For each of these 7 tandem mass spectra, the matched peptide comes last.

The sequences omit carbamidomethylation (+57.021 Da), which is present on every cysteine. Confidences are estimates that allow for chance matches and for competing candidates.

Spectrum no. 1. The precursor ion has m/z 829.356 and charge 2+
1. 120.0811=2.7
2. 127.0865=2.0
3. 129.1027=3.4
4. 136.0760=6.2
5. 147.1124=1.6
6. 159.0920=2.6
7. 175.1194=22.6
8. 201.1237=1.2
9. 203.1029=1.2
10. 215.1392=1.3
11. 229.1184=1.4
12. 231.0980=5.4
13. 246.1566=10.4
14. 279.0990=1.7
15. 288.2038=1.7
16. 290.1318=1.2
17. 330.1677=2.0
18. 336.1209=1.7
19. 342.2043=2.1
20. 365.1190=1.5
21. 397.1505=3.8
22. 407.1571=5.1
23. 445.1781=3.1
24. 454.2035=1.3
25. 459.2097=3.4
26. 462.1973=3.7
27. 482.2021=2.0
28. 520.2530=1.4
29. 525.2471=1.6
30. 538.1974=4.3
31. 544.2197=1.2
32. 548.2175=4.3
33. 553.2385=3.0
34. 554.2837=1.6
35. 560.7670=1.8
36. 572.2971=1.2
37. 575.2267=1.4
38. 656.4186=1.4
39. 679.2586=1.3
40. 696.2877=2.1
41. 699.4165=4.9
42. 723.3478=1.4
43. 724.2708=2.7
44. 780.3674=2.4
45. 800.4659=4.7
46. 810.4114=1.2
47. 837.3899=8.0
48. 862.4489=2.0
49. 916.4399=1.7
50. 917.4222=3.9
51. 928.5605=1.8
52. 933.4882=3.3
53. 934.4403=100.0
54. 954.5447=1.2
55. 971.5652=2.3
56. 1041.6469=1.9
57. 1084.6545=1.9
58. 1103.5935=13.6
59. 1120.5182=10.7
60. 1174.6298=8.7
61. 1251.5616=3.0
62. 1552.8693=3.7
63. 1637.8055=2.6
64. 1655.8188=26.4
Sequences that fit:
1. AGYDMWPGPYGSGGSR 90%
Modifications: none; Cleavages seen: 7 of 15; Stretches of unproven order: A1-D4, P9-Y10, G11-S15
Interpreted peaks:
1. 120.0811=2.7 ?
2. 127.0865=2.0 ?
3. 129.1027=3.4 ?
4. 136.0760=6.2 imm Y
5. 147.1124=1.6 ?
6. 159.0920=2.6 imm W
7. 175.1194=22.6 y_1
8. 201.1237=1.2 ?
9. 203.1029=1.2 ?
10. 215.1392=1.3 ?
11. 229.1184=1.4 ?
12. 231.0980=5.4 ?
13. 246.1566=10.4 ?
14. 279.0990=1.7 internal-YD
15. 288.2038=1.7 ?
16. 290.1318=1.2 ?
17. 330.1677=2.0 ?
18. 336.1209=1.7 internal-GYD
19. 342.2043=2.1 ?
20. 365.1190=1.5 ?
21. 397.1505=3.8 ?
22. 407.1571=5.1 b_4
23. 445.1781=3.1 ?
24. 454.2035=1.3 ?
25. 459.2097=3.4 y_10-NH3(2+)
26. 462.1973=3.7 internal-PYGSG
27. 482.2021=2.0 ?
28. 520.2530=1.4 y_6
29. 525.2471=1.6 ?
30. 538.1974=4.3 b_5
31. 544.2197=1.2 ?
32. 548.2175=4.3 ?
33. 553.2385=3.0 ?
34. 554.2837=1.6 ?
35. 560.7670=1.8 y_11(2+)
36. 572.2971=1.2 ?
37. 575.2267=1.4 ?
38. 656.4186=1.4 ?
39. 679.2586=1.3 ?
40. 696.2877=2.1 a_6
41. 699.4165=4.9 ?
42. 723.3478=1.4 ?
43. 724.2708=2.7 b_6
44. 780.3674=2.4 y_8
45. 800.4659=4.7 ?
46. 810.4114=1.2 ?
47. 837.3899=8.0 y_9
48. 862.4489=2.0 ?
49. 916.4399=1.7 y_10-H2O
50. 917.4222=3.9 y_10-NH3
51. 928.5605=1.8 ?
52. 933.4882=3.3 ?
53. 934.4403=100.0 y_10
54. 954.5447=1.2 ?
55. 971.5652=2.3 ?
56. 1041.6469=1.9 ?
57. 1084.6545=1.9 ?
58. 1103.5935=13.6 ?
59. 1120.5182=10.7 y_11
60. 1174.6298=8.7 ?
61. 1251.5616=3.0 y_12
62. 1552.8693=3.7 ?
63. 1637.8055=2.6 ?
64. 1655.8188=26.4 ?

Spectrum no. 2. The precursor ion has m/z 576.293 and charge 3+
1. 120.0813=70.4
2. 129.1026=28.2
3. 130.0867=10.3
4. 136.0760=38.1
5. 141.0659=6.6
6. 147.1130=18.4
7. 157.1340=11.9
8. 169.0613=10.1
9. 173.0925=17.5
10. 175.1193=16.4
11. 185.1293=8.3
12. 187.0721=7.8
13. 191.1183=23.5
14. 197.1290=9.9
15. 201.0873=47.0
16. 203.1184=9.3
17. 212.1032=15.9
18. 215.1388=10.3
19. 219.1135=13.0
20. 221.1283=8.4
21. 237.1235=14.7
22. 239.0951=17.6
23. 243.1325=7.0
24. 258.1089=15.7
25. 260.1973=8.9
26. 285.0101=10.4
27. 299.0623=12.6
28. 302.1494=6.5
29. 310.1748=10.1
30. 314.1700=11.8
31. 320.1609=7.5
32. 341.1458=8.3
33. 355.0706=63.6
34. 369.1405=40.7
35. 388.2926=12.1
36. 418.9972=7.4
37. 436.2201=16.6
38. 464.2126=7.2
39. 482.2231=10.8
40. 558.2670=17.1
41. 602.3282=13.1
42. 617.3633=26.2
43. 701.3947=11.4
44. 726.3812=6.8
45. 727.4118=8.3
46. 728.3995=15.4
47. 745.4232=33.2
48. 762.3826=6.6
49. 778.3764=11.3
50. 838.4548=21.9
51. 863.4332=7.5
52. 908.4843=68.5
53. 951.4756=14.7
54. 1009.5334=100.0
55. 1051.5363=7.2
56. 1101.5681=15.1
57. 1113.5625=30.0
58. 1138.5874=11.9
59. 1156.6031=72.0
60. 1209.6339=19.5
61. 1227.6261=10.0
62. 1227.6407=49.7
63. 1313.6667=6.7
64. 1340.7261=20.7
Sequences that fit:
1. EGAELAFTYQNDKLK 99%
Modifications: none; Cleavages seen: 12 of 14; Stretches of unproven order: E1-G2, N11-D12
Interpreted peaks:
1. 120.0813=70.4 imm F
2. 129.1026=28.2 y_1-H2O
3. 130.0867=10.3 y_1-NH3
4. 136.0760=38.1 imm Y
5. 141.0659=6.6 ?
6. 147.1130=18.4 y_1
7. 157.1340=11.9 internal-LA-CO
8. 169.0613=10.1 b_2-H2O
9. 173.0925=17.5 internal-AE-CO
10. 175.1193=16.4 ?
11. 185.1293=8.3 internal-LA
12. 187.0721=7.8 b_2
13. 191.1183=23.5 internal-AF-CO
14. 197.1290=9.9 ?
15. 201.0873=47.0 internal-AE
16. 203.1184=9.3 ?
17. 212.1032=15.9 ?
18. 215.1388=10.3 internal-EL-CO
19. 219.1135=13.0 internal-AF
20. 221.1283=8.4 ?
21. 237.1235=14.7 ?
22. 239.0951=17.6 ?
23. 243.1325=7.0 internal-EL
24. 258.1089=15.7 b_3
25. 260.1973=8.9 y_2
26. 285.0101=10.4 ?
27. 299.0623=12.6 ?
28. 302.1494=6.5 internal-AFT-H2O
29. 310.1748=10.1 ?
30. 314.1700=11.8 internal-AEL
31. 320.1609=7.5 internal-AFT
32. 341.1458=8.3 ?
33. 355.0706=63.6 ?
34. 369.1405=40.7 b_4-H2O
35. 388.2926=12.1 y_3
36. 418.9972=7.4 ?
37. 436.2201=16.6 ?
38. 464.2126=7.2 ?
39. 482.2231=10.8 b_5-H2O
40. 558.2670=17.1 ?
41. 602.3282=13.1 ?
42. 617.3633=26.2 y_5
43. 701.3947=11.4 ?
44. 726.3812=6.8 y_12-H2O(2+)
45. 727.4118=8.3 y_6-H2O
46. 728.3995=15.4 y_6-NH3
47. 745.4232=33.2 y_6
48. 762.3826=6.6 ?
49. 778.3764=11.3 ?
50. 838.4548=21.9 ?
51. 863.4332=7.5 ?
52. 908.4843=68.5 y_7
53. 951.4756=14.7 ?
54. 1009.5334=100.0 y_8
55. 1051.5363=7.2 ?
56. 1101.5681=15.1 ?
57. 1113.5625=30.0 ?
58. 1138.5874=11.9 y_9-H2O
59. 1156.6031=72.0 y_9
60. 1209.6339=19.5 y_10-H2O
61. 1227.6261=10.0 ?
62. 1227.6407=49.7 y_10
63. 1313.6667=6.7 ?
64. 1340.7261=20.7 y_11

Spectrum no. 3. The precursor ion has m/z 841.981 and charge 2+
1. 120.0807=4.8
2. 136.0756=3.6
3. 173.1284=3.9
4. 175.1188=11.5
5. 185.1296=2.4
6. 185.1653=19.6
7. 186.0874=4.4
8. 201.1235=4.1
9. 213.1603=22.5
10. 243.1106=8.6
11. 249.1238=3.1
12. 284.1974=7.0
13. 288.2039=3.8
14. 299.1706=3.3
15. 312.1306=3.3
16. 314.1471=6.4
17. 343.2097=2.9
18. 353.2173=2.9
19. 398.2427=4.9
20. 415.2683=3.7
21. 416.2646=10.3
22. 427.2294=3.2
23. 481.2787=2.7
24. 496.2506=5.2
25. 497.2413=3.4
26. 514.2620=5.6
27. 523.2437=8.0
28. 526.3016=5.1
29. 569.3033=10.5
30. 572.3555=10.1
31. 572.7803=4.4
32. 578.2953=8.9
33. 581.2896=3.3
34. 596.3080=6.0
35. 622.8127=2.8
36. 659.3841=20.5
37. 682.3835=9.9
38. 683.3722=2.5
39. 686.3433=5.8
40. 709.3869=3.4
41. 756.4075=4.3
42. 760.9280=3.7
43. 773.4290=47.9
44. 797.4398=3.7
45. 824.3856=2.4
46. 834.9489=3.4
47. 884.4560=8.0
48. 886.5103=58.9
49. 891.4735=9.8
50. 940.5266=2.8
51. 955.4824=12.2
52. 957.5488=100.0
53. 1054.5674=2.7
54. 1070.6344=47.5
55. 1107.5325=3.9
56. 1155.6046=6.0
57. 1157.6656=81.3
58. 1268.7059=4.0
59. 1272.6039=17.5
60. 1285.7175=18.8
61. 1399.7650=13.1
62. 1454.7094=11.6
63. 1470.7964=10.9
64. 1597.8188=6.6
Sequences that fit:
1. VLANQSLALNSGVQIR 99%
Modifications: none; Cleavages seen: 13 of 15; Stretches of unproven order: V1-L2, G12-V13
Interpreted peaks:
1. 120.0807=4.8 ?
2. 136.0756=3.6 ?
3. 173.1284=3.9 internal-SL-CO
4. 175.1188=11.5 y_1
5. 185.1296=2.4 internal-LA
6. 185.1653=19.6 a_2
7. 186.0874=4.4 internal-AN
8. 201.1235=4.1 internal-SL
9. 213.1603=22.5 b_2
10. 243.1106=8.6 internal-NQ
11. 249.1238=3.1 ?
12. 284.1974=7.0 b_3
13. 288.2039=3.8 y_2
14. 299.1706=3.3 internal-LAN
15. 312.1306=3.3 ?
16. 314.1471=6.4 internal-ANQ
17. 343.2097=2.9 ?
18. 353.2173=2.9 ?
19. 398.2427=4.9 b_4
20. 415.2683=3.7 ?
21. 416.2646=10.3 y_3
22. 427.2294=3.2 internal-LANQ
23. 481.2787=2.7 ?
24. 496.2506=5.2 ?
25. 497.2413=3.4 ?
26. 514.2620=5.6 ?
27. 523.2437=8.0 ?
28. 526.3016=5.1 b_5
29. 569.3033=10.5 ?
30. 572.3555=10.1 y_5
31. 572.7803=4.4 ?
32. 578.2953=8.9 ?
33. 581.2896=3.3 ?
34. 596.3080=6.0 b_6-NH3
35. 622.8127=2.8 ?
36. 659.3841=20.5 y_6
37. 682.3835=9.9 ?
38. 683.3722=2.5 ?
39. 686.3433=5.8 ?
40. 709.3869=3.4 b_7-NH3
41. 756.4075=4.3 y_7-NH3
42. 760.9280=3.7 ?
43. 773.4290=47.9 y_7
44. 797.4398=3.7 ?
45. 824.3856=2.4 ?
46. 834.9489=3.4 ?
47. 884.4560=8.0 ?
48. 886.5103=58.9 y_8
49. 891.4735=9.8 ?
50. 940.5266=2.8 y_9-NH3
51. 955.4824=12.2 ?
52. 957.5488=100.0 y_9
53. 1054.5674=2.7 ?
54. 1070.6344=47.5 y_10
55. 1107.5325=3.9 ?
56. 1155.6046=6.0 ?
57. 1157.6656=81.3 y_11
58. 1268.7059=4.0 y_12-NH3
59. 1272.6039=17.5 ?
60. 1285.7175=18.8 y_12
61. 1399.7650=13.1 y_13
62. 1454.7094=11.6 ?
63. 1470.7964=10.9 y_14
64. 1597.8188=6.6 ?

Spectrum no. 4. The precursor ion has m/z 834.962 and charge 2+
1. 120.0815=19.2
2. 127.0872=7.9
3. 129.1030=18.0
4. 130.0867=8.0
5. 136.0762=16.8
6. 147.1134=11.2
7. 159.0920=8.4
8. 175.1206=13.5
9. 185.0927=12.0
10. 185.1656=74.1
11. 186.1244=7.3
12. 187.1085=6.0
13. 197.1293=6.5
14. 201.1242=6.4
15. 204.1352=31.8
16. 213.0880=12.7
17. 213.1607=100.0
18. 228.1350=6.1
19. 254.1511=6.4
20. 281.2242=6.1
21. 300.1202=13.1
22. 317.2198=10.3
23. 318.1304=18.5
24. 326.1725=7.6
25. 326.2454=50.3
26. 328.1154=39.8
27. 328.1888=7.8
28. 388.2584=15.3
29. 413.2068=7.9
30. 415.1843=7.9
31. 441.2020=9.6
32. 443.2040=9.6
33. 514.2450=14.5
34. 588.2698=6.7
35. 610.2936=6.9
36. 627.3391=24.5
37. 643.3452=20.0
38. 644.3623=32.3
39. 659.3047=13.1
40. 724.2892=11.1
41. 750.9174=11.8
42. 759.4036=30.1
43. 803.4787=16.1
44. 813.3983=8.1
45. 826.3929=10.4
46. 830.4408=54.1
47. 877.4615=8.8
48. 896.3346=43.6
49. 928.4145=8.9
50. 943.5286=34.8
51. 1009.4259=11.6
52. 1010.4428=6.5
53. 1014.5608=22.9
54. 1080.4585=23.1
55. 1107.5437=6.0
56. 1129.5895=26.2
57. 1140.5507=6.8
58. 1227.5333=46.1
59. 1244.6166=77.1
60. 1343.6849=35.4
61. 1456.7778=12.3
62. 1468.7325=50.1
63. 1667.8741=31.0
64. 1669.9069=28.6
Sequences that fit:
1. LVLVDDALADQQAIGK 99%
Modifications: none; Cleavages seen: 12 of 15; Stretches of unproven order: L1-V2, D10-Q12
Interpreted peaks:
1. 120.0815=19.2 ?
2. 127.0872=7.9 ?
3. 129.1030=18.0 y_1-H2O
4. 130.0867=8.0 y_1-NH3
5. 136.0762=16.8 ?
6. 147.1134=11.2 y_1
7. 159.0920=8.4 ?
8. 175.1206=13.5 ?
9. 185.0927=12.0 ?
10. 185.1656=74.1 a_2
11. 186.1244=7.3 y_2-H2O
12. 187.1085=6.0 y_2-NH3
13. 197.1293=6.5 ?
14. 201.1242=6.4 ?
15. 204.1352=31.8 y_2
16. 213.0880=12.7 ?
17. 213.1607=100.0 b_2
18. 228.1350=6.1 ?
19. 254.1511=6.4 ?
20. 281.2242=6.1 ?
21. 300.1202=13.1 ?
22. 317.2198=10.3 y_3
23. 318.1304=18.5 ?
24. 326.1725=7.6 ?
25. 326.2454=50.3 b_3
26. 328.1154=39.8 ?
27. 328.1888=7.8 internal-LVD
28. 388.2584=15.3 y_4
29. 413.2068=7.9 ?
30. 415.1843=7.9 internal-DDAL
31. 441.2020=9.6 ?
32. 443.2040=9.6 ?
33. 514.2450=14.5 ?
34. 588.2698=6.7 ?
35. 610.2936=6.9 ?
36. 627.3391=24.5 ?
37. 643.3452=20.0 ?
38. 644.3623=32.3 ?
39. 659.3047=13.1 ?
40. 724.2892=11.1 ?
41. 750.9174=11.8 ?
42. 759.4036=30.1 y_7
43. 803.4787=16.1 ?
44. 813.3983=8.1 ?
45. 826.3929=10.4 ?
46. 830.4408=54.1 y_8
47. 877.4615=8.8 ?
48. 896.3346=43.6 ?
49. 928.4145=8.9 ?
50. 943.5286=34.8 y_9
51. 1009.4259=11.6 ?
52. 1010.4428=6.5 ?
53. 1014.5608=22.9 y_10
54. 1080.4585=23.1 ?
55. 1107.5437=6.0 ?
56. 1129.5895=26.2 y_11
57. 1140.5507=6.8 ?
58. 1227.5333=46.1 ?
59. 1244.6166=77.1 y_12
60. 1343.6849=35.4 y_13
61. 1456.7778=12.3 y_14
62. 1468.7325=50.1 ?
63. 1667.8741=31.0 ?
64. 1669.9069=28.6 ?

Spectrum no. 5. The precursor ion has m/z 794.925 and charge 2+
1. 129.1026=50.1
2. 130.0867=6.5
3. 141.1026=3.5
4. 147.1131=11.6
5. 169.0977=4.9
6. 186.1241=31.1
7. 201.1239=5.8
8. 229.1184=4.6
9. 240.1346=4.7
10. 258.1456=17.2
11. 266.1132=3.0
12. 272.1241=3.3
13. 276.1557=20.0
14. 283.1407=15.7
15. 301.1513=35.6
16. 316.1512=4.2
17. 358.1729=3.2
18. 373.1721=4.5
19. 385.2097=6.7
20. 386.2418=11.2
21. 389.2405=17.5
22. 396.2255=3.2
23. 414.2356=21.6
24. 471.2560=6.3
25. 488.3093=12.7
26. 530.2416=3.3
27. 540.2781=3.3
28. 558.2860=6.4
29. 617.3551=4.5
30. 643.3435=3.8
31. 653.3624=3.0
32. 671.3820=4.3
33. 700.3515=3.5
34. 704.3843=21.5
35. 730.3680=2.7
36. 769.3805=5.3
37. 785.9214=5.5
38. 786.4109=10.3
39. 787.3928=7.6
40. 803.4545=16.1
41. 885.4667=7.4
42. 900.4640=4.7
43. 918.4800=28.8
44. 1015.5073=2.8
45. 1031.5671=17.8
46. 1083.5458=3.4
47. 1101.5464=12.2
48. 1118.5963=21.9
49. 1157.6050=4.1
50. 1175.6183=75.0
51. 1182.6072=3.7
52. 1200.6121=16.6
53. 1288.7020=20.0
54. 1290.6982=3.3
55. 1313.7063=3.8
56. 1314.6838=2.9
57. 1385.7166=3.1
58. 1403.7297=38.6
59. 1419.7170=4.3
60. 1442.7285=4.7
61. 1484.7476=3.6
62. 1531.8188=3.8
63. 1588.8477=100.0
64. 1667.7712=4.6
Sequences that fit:
1. GKDLGSLDVSEVIEK 99%
Modifications: none; Cleavages seen: 14 of 14; Stretches of unproven order: none
Interpreted peaks:
1. 129.1026=50.1 y_1-H2O
2. 130.0867=6.5 y_1-NH3
3. 141.1026=3.5 ?
4. 147.1131=11.6 y_1
5. 169.0977=4.9 b_2-NH3
6. 186.1241=31.1 b_2
7. 201.1239=5.8 internal-SL
8. 229.1184=4.6 internal-DL
9. 240.1346=4.7 ?
10. 258.1456=17.2 y_2-H2O
11. 266.1132=3.0 ?
12. 272.1241=3.3 ?
13. 276.1557=20.0 y_2
14. 283.1407=15.7 b_3-H2O
15. 301.1513=35.6 b_3
16. 316.1512=4.2 internal-SLD
17. 358.1729=3.2 ?
18. 373.1721=4.5 internal-DLGS
19. 385.2097=6.7 ?
20. 386.2418=11.2 a_4
21. 389.2405=17.5 y_3
22. 396.2255=3.2 b_4-H2O
23. 414.2356=21.6 b_4
24. 471.2560=6.3 b_5
25. 488.3093=12.7 y_4
26. 530.2416=3.3 ?
27. 540.2781=3.3 b_6-H2O
28. 558.2860=6.4 b_6
29. 617.3551=4.5 y_5
30. 643.3435=3.8 ?
31. 653.3624=3.0 b_7-H2O
32. 671.3820=4.3 ?
33. 700.3515=3.5 ?
34. 704.3843=21.5 y_6
35. 730.3680=2.7 ?
36. 769.3805=5.3 b_8-NH3
37. 785.9214=5.5 prec-H2O(2+)
38. 786.4109=10.3 ?
39. 787.3928=7.6 ?
40. 803.4545=16.1 y_7
41. 885.4667=7.4 b_9
42. 900.4640=4.7 y_8-H2O
43. 918.4800=28.8 y_8
44. 1015.5073=2.8 ?
45. 1031.5671=17.8 y_9
46. 1083.5458=3.4 ?
47. 1101.5464=12.2 b_11
48. 1118.5963=21.9 y_10
49. 1157.6050=4.1 y_11-H2O
50. 1175.6183=75.0 y_11
51. 1182.6072=3.7 b_12-H2O
52. 1200.6121=16.6 b_12
53. 1288.7020=20.0 y_12
54. 1290.6982=3.3 ?
55. 1313.7063=3.8 b_13
56. 1314.6838=2.9 ?
57. 1385.7166=3.1 y_13-H2O
58. 1403.7297=38.6 y_13
59. 1419.7170=4.3 ?
60. 1442.7285=4.7 b_14
61. 1484.7476=3.6 ?
62. 1531.8188=3.8 y_14
63. 1588.8477=100.0 prec
64. 1667.7712=4.6 ?

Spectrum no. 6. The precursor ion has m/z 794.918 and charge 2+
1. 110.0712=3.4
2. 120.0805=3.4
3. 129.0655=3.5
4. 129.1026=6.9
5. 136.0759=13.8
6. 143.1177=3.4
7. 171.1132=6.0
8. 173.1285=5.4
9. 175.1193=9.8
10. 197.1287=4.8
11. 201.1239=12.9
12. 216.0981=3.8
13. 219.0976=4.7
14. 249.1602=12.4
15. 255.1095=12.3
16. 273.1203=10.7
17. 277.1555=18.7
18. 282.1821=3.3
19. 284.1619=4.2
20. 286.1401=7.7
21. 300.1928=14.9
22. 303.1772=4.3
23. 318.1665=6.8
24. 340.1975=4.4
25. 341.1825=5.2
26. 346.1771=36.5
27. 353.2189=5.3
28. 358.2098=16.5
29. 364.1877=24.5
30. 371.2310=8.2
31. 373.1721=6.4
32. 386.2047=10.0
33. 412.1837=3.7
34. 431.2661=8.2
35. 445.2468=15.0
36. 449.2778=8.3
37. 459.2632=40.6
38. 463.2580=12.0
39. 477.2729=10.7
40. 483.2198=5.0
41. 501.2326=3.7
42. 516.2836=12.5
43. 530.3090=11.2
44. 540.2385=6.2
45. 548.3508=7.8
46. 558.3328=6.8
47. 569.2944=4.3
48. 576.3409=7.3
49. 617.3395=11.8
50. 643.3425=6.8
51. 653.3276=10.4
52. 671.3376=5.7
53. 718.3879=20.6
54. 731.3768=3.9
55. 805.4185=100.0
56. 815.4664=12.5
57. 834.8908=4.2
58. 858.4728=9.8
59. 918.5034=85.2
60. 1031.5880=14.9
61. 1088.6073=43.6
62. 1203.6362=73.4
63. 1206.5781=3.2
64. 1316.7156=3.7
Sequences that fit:
1. GASGIDGLISTSAGVQR 99%
Modifications: none; Cleavages seen: 14 of 16; Stretches of unproven order: G1-A2, G14-V15
Interpreted peaks:
1. 110.0712=3.4 ?
2. 120.0805=3.4 ?
3. 129.0655=3.5 b_2
4. 129.1026=6.9 ?
5. 136.0759=13.8 ?
6. 143.1177=3.4 internal-GI-CO
7. 171.1132=6.0 internal-GI
8. 173.1285=5.4 internal-IS-CO
9. 175.1193=9.8 y_1
10. 197.1287=4.8 ?
11. 201.1239=12.9 internal-IS
12. 216.0981=3.8 b_3
13. 219.0976=4.7 ?
14. 249.1602=12.4 ?
15. 255.1095=12.3 b_4-H2O
16. 273.1203=10.7 b_4
17. 277.1555=18.7 ?
18. 282.1821=3.3 ?
19. 284.1619=4.2 ?
20. 286.1401=7.7 internal-GID
21. 300.1928=14.9 ?
22. 303.1772=4.3 y_2
23. 318.1665=6.8 ?
24. 340.1975=4.4 ?
25. 341.1825=5.2 ?
26. 346.1771=36.5 ?
27. 353.2189=5.3 ?
28. 358.2098=16.5 a_5
29. 364.1877=24.5 ?
30. 371.2310=8.2 internal-GLIS
31. 373.1721=6.4 internal-SGID
32. 386.2047=10.0 b_5
33. 412.1837=3.7 ?
34. 431.2661=8.2 ?
35. 445.2468=15.0 ?
36. 449.2778=8.3 ?
37. 459.2632=40.6 y_4
38. 463.2580=12.0 ?
39. 477.2729=10.7 ?
40. 483.2198=5.0 b_6-H2O
41. 501.2326=3.7 b_6
42. 516.2836=12.5 ?
43. 530.3090=11.2 y_5
44. 540.2385=6.2 b_7-H2O
45. 548.3508=7.8 ?
46. 558.3328=6.8 ?
47. 569.2944=4.3 ?
48. 576.3409=7.3 ?
49. 617.3395=11.8 y_6
50. 643.3425=6.8 a_8
51. 653.3276=10.4 b_8-H2O
52. 671.3376=5.7 b_8
53. 718.3879=20.6 y_7
54. 731.3768=3.9 ?
55. 805.4185=100.0 y_8
56. 815.4664=12.5 ?
57. 834.8908=4.2 ?
58. 858.4728=9.8 ?
59. 918.5034=85.2 y_9
60. 1031.5880=14.9 y_10
61. 1088.6073=43.6 y_11
62. 1203.6362=73.4 y_12
63. 1206.5781=3.2 ?
64. 1316.7156=3.7 y_13

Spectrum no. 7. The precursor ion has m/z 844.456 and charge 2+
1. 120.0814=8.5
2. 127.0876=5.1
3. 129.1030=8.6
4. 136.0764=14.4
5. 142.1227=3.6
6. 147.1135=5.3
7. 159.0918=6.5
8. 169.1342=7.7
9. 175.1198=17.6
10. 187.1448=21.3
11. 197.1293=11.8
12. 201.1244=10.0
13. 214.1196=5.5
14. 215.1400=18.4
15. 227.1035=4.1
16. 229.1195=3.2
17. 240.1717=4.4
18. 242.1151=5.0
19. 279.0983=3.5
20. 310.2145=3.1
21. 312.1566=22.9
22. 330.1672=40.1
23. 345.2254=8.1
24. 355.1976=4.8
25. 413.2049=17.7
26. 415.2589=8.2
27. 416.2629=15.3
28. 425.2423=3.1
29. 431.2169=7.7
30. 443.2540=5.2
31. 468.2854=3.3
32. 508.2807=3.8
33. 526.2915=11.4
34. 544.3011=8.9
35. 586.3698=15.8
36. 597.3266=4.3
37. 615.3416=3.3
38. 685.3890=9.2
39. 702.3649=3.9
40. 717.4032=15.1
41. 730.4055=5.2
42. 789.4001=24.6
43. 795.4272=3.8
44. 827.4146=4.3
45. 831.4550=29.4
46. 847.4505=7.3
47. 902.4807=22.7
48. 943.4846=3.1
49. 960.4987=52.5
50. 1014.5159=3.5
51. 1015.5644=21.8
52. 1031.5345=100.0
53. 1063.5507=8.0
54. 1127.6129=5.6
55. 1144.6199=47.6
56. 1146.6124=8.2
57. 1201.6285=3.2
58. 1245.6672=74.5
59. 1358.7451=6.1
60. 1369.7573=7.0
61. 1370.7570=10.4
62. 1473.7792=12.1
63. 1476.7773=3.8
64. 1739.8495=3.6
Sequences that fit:
1. ITDITLAENMGIAGLR 99%
Modifications: none; Cleavages seen: 11 of 15; Stretches of unproven order: I1-T2, N9-M10, G11-I12, G14-L15
Interpreted peaks:
1. 120.0814=8.5 ?
2. 127.0876=5.1 ?
3. 129.1030=8.6 ?
4. 136.0764=14.4 ?
5. 142.1227=3.6 ?
6. 147.1135=5.3 ?
7. 159.0918=6.5 ?
8. 169.1342=7.7 ?
9. 175.1198=17.6 y_1
10. 187.1448=21.3 a_2
11. 197.1293=11.8 b_2-H2O
12. 201.1244=10.0 internal-DI-CO
13. 214.1196=5.5 ?
14. 215.1400=18.4 b_2
15. 227.1035=4.1 ?
16. 229.1195=3.2 internal-DI
17. 240.1717=4.4 ?
18. 242.1151=5.0 ?
19. 279.0983=3.5 ?
20. 310.2145=3.1 ?
21. 312.1566=22.9 b_3-H2O
22. 330.1672=40.1 b_3
23. 345.2254=8.1 y_3
24. 355.1976=4.8 ?
25. 413.2049=17.7 ?
26. 415.2589=8.2 a_4
27. 416.2629=15.3 y_4
28. 425.2423=3.1 b_4-H2O
29. 431.2169=7.7 internal-TDIT
30. 443.2540=5.2 b_4
31. 468.2854=3.3 ?
32. 508.2807=3.8 ?
33. 526.2915=11.4 b_5-H2O
34. 544.3011=8.9 b_5
35. 586.3698=15.8 y_6
36. 597.3266=4.3 ?
37. 615.3416=3.3 ?
38. 685.3890=9.2 ?
39. 702.3649=3.9 ?
40. 717.4032=15.1 ?
41. 730.4055=5.2 ?
42. 789.4001=24.6 ?
43. 795.4272=3.8 ?
44. 827.4146=4.3 ?
45. 831.4550=29.4 y_8
46. 847.4505=7.3 ?
47. 902.4807=22.7 ?
48. 943.4846=3.1 ?
49. 960.4987=52.5 y_9
50. 1014.5159=3.5 y_10-NH3
51. 1015.5644=21.8 ?
52. 1031.5345=100.0 y_10
53. 1063.5507=8.0 ?
54. 1127.6129=5.6 ?
55. 1144.6199=47.6 y_11
56. 1146.6124=8.2 ?
57. 1201.6285=3.2 ?
58. 1245.6672=74.5 y_12
59. 1358.7451=6.1 y_13
60. 1369.7573=7.0 ?
61. 1370.7570=10.4 ?
62. 1473.7792=12.1 y_14
63. 1476.7773=3.8 ?
64. 1739.8495=3.6 ?

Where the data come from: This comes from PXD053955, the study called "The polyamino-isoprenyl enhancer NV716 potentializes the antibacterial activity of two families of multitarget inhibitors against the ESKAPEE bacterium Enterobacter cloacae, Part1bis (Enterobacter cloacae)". Sample from Enterobacter cloacae. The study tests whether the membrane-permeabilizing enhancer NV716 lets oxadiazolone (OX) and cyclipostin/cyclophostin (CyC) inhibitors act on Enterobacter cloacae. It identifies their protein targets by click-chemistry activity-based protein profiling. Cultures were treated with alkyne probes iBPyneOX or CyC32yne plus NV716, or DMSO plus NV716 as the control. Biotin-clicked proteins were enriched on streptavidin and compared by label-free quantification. The digestion used trypsin. The instrument was Q Exactive Plus. Fragments with a clear isotope pattern were recalculated as singly charged ions.